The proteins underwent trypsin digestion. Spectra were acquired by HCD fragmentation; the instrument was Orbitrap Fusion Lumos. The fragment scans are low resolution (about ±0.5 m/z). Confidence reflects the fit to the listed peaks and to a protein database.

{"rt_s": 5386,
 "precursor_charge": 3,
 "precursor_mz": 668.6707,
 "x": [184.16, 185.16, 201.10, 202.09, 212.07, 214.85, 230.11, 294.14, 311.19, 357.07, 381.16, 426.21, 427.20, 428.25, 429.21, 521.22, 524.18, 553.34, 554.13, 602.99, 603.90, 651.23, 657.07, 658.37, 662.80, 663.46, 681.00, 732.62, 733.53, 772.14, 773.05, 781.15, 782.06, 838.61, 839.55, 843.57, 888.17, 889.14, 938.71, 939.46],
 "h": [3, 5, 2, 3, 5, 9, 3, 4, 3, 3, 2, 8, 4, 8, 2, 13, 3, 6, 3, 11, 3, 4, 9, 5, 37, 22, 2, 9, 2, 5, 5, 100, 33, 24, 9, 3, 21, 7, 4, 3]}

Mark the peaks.
y3 +RPR 428.25, y3 2+ 214.85, y10 2+ 602.99, y12 2+ +MQ 732.62, y13 2+ +P 781.15, y13 3+ 521.22, y14 2+ +D 838.61, y15 2+ +V 888.17, y16 2+ +T 938.71, b2 +QT 230.11, b2-H2O 212.07, b3-H2O 311.19, b4-H2O 426.21, b5-NH3 524.18, a2 202.09, p-H2O 3+ 662.80, y3 isotope 429.21

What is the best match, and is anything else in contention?
QTVDPMQVSFNTLDRPR (prob. 99%)

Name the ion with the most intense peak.
The ion y13 2+ accounts for m/z 781.15: the last 13 residues (PMQVSFNTLDRPR), charge 2+.

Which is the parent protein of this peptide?
ATP-dependent RNA helicase TDRD9 (Tdrd9, Q14BI7), residues 878 to 894.

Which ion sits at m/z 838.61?
For m/z 838.61, the assignment is y14 2+: the last 14 residues (DPMQVSFNTLDRPR), charge 2+.